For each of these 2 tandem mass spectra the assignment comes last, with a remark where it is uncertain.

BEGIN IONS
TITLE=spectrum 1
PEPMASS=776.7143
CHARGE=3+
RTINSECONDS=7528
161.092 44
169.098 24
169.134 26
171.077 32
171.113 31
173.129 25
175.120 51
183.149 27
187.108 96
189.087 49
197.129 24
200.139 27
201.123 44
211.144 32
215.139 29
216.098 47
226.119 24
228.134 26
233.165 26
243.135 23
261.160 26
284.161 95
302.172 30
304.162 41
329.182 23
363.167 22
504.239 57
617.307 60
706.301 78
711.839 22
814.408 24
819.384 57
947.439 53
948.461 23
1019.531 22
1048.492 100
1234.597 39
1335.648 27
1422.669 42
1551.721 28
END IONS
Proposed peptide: TSLFTNLESTK(cm)TQLSDAEER
Confidence: 75%
Not ruled out: none
Neutral mass: 2327.121 Da
Peak assignments: 161.09 [a2]; 171.08 [b2-H2O]; 173.13 [int. SL-CO]; 175.12 [y1]; 189.09 [b2]; 200.14 [int. NL-CO]; 201.12 [int. SL]; 215.14 [int. LE-CO]; 216.10 [int. TN]; 228.13 [int. NL]; 233.17 [int. LF-CO]; 243.14 [int. LE]; 261.16 [int. LF]; 284.16 [b3-H2O]; 302.17 [b3]; 304.16 [y2]; 329.18 [int. TNL]; 363.17 [int. FTN]; 504.24 [y4]; 706.30 [y6]; 711.84 [y12²⁺]; 819.38 [y7]; 947.44 [y8]; 948.46 [b17²⁺]; 1048.49 [y9]; 1234.60 [y10]; 1335.65 [y11]; 1422.67 [y12]; 1551.72 [y13]

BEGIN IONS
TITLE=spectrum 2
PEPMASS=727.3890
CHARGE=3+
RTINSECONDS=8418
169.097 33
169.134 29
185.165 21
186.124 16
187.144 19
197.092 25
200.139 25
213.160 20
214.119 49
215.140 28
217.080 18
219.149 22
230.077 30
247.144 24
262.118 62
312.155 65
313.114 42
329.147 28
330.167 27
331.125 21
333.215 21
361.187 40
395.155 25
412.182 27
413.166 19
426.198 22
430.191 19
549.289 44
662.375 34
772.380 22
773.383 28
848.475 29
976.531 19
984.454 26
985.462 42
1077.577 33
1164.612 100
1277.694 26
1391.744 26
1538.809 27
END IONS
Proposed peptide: VNDTIVFNISTQK(cm)ITDSVK
Confidence: 75%
Not ruled out: none
Neutral mass: 2179.145 Da
Peak assignments: 185.17 [int. IV-CO]; 186.12 [a2]; 187.14 [int. TI-CO]; 197.09 [b2-NH3]; 213.16 [int. IV]; 214.12 [b2]; 215.14 [int. TI]; 217.08 [int. DT]; 219.15 [int. VF-CO]; 230.08 [int. ND]; 247.14 [int. VF]; 262.12 [int. FN]; 312.16 [int. DTI-H2O]; 313.11 [int. NDT-H2O]; 329.15 [b3]; 330.17 [int. DTI]; 331.13 [int. NDT]; 333.22 [y3]; 361.19 [int. VFN]; 412.18 [b4-H2O]; 413.17 [b4-NH3]; 430.19 [b4]; 549.29 [y5]; 662.38 [y6]; 848.48 [y7]; 976.53 [y8]; 1077.58 [y9]; 1164.61 [y10]; 1277.69 [y11]; 1391.74 [y12]; 1538.81 [y13]

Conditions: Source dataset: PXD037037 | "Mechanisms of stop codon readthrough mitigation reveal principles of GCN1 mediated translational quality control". Organisms in this study: Caenorhabditis elegans and Homo sapiens. Digestion: trypsin. Fragment spectra were generated by HCD and measured on Q Exactive HF.